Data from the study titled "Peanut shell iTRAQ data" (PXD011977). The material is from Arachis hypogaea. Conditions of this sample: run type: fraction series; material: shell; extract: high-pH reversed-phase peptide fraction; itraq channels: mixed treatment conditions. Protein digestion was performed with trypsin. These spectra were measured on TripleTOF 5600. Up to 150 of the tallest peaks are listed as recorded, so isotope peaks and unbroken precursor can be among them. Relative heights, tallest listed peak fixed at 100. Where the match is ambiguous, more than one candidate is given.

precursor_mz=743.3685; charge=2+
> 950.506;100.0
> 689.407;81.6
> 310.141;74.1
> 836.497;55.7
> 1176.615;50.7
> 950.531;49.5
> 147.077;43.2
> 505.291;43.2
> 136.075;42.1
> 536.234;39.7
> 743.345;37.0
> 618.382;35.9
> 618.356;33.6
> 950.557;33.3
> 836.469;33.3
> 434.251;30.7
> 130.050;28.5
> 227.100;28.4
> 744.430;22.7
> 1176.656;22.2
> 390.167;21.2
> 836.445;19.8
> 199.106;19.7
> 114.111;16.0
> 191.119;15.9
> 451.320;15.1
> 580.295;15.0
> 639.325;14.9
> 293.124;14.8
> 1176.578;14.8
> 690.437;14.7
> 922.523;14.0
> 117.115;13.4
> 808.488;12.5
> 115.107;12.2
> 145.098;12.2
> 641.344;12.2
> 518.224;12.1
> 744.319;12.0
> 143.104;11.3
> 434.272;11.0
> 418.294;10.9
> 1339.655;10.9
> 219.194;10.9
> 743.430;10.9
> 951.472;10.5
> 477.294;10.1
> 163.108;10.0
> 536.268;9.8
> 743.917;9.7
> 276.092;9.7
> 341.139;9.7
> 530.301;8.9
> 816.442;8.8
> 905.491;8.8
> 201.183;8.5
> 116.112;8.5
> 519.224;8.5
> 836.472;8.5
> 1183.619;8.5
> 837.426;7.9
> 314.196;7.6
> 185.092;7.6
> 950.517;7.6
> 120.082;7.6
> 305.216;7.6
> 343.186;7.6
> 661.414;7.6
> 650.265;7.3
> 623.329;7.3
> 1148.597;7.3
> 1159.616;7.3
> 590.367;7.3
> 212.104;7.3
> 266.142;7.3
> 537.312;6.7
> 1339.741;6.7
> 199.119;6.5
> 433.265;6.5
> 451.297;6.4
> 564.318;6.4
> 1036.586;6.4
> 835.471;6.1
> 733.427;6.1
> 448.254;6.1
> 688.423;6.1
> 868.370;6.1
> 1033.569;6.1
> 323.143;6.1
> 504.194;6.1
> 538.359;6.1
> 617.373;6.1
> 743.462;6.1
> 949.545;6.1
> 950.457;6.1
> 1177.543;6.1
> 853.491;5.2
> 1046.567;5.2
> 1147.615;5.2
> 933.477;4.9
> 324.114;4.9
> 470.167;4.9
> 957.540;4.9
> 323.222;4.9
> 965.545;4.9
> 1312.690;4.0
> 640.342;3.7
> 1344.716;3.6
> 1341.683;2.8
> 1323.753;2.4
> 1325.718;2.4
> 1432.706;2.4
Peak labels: reporter ion at 114.111, reporter ion at 115.107, reporter ion at 116.112, reporter ion at 117.115, y1-NH3 at 130.050, imm. Y at 136.075, y1 at 147.077, y2 at 310.141, PEY internal at 390.167, b1 at 434.251, a2 at 477.294, b2 at 505.291, y4-H2O at 518.224, y4-H2O+i at 519.224, y4 at 536.234, b3 at 618.382, y5 at 650.265, a4 at 661.414, b4 at 689.407, a5 at 808.488, b5 at 836.472, y7 at 868.370, a6 at 922.523, b6-NH3 at 933.477, b6 at 950.531, b8-NH3 at 1159.616, b8 at 1176.615, b9 at 1339.655
Candidate peptides:
1) (itraq8)-EALAFNPEYQ (prob. 0.99)
Molecular formula: C61[13C]7H100N15[15N]O21
Calculated monoisotopic mass: 1484.7454 Da
Mass error: -15.4 ppm
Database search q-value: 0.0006
Precursor neutral mass: 1484.722 Da
Stretches of unproven order: P7-E8